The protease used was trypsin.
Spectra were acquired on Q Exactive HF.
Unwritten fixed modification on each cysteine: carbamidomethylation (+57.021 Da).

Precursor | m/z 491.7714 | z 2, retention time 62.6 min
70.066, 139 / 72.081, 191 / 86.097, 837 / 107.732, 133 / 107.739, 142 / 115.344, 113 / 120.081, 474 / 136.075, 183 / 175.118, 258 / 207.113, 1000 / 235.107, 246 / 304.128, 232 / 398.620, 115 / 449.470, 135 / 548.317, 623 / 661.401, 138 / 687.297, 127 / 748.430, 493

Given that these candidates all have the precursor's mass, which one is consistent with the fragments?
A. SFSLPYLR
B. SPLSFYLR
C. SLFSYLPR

A; SFSLPYLR. Matched b and y ions per candidate: 5 for A, 1 for B and 2 for C.

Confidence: 0.99
Fragment ions:
immonium P 70.066
immonium L/I 86.097
immonium F 120.081
immonium Y 136.075
y1 175.118
a2 207.113
b2 235.107
b3-H2O 304.128
y4 548.317
y5 661.401
y6 748.430